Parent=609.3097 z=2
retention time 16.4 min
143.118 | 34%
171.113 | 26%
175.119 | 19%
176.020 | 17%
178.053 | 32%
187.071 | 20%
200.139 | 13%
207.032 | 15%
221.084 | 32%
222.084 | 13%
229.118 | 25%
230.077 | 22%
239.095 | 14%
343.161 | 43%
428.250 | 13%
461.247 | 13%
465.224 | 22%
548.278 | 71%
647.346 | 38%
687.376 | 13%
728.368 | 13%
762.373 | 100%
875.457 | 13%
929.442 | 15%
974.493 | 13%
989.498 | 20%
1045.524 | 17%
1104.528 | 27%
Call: IDNLDVSSQAR
Assignment confidence: near certain
Mass error: +0.1 ppm
Cleavages seen: 8 of 10
What each peak is: [(175.119, "y1"), (461.247, "y4"), (548.278, "y5"), (647.346, "y6"), (762.373, "y7"), (875.457, "y8"), (989.498, "y9"), (1104.528, "y10"), (229.118, "b2"), (343.161, "b3"), (230.077, "int DN")]

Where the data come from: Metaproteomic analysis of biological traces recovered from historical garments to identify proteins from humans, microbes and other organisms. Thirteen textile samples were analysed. Sample conditions: material: biological traces on historical clothing; extract: SDS-PAGE single band, trypsin digest. The sample was digested using trypsin. Which instrument? Orbitrap Astral.